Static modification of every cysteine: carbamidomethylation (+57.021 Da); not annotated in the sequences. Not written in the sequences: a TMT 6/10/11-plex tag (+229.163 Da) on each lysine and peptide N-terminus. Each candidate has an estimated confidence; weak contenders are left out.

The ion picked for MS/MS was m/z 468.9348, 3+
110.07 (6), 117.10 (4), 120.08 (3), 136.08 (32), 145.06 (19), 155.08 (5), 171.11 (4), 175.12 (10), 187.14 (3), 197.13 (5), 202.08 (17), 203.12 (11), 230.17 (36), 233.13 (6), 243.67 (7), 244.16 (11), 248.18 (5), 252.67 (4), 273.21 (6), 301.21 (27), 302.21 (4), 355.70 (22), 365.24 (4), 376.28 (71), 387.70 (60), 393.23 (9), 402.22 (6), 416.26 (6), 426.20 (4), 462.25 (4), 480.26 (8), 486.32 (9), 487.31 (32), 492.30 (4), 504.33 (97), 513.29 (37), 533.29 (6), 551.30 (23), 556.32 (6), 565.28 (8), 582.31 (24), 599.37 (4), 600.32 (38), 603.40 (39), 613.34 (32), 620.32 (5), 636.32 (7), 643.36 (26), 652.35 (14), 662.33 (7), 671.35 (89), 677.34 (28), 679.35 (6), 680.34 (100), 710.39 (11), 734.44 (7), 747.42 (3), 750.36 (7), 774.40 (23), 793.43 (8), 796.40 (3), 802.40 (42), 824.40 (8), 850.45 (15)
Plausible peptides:
* APN(+0.98)SAMVQK: very strong, 98%
Mods: deamidation on N3
Calculated monoisotopic mass: 1403.7848 Da
Mass error: -1.6 ppm
Share of listed intensity explained: 52%
Cleavages seen: 7 of 8
Protein match: Gliding motility lipoprotein GldJ (gldJ, A0AAD0YV76)
Measured neutral mass: 1403.783 Da
Assigned peaks:
mz,ion
376.28,y1
504.33,y2
252.67,y2++
603.40,y3
302.21,y3++
734.44,y4
301.21,b1
513.29,b3
600.32,b4
671.35,b5
802.40,b6
486.32,y2-H2O
487.31,y2-NH3
244.16,y2-NH3++
582.31,b4-H2O
273.21,a1
643.36,a5
774.40,a6
230.17,whole tag

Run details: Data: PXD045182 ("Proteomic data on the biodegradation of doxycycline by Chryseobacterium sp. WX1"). The biological source of the sample is Chryseobacterium sp. P567. Sample conditions: strain: WX1; material: cells; time: 24 h; medium: doxycycline degradation medium. The sample was digested using trypsin. For these measurements the instrument was Orbitrap Exploris 480 and fragmentation was done by HCD.